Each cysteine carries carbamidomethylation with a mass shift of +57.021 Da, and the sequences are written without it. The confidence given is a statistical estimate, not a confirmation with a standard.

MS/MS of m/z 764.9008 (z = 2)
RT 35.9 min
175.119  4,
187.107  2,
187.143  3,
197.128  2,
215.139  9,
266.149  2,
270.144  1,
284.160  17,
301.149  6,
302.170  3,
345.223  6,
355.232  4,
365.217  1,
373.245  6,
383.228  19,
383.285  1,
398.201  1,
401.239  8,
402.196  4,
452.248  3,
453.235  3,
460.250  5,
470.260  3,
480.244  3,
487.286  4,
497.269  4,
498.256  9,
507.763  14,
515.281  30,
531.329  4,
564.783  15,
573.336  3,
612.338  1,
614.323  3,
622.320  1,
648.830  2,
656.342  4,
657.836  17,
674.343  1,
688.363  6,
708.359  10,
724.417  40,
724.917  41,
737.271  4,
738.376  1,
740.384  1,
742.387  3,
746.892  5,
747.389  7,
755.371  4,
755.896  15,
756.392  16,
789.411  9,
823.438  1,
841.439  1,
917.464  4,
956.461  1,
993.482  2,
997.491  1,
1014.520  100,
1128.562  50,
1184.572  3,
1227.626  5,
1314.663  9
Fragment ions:
1014.520 y9+
1128.562 y10+
515.281 b5+
383.228 b4-H2O+
284.160 b3-H2O+
657.836 y12++
756.392 parent-NH3++
564.783 y10++
755.896 parent-H2O++
507.763 y9++
708.359 y13++
498.256 b5-NH3+
1314.663 y12+
215.139 b2+
789.411 y7+
401.239 b4+
345.223 y3+
688.363 y6+
373.245 a4+
301.149 internal SVN
1227.626 y11+
460.250 y4+
487.286 a5+
402.196 internal TSVN
497.269 b5-H2O+
175.119 y1+
917.464 y8+
614.323 y11++
187.143 a2+
302.170 b3+
573.336 y5+
1184.572 b11+
648.830 y12-H2O++
187.107 internal SV
197.128 b2-H2O+
398.201 internal SVNP
612.338 b6+
740.384 b7+
997.491 y9-NH3+
841.439 b8+
956.461 b9+
823.438 b8-H2O+
Ranking:
* ITSVNPQTDIDGLR, confident
Elemental formula: C64H109N19O24
Intensity explained: 75%
Observed mass: 1527.787 Da

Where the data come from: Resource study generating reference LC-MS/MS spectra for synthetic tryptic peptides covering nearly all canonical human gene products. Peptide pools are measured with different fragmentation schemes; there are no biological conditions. Conditions of this sample: run type: standard. Note that fragmentation was by HCD. Sample: chemically synthesised peptides.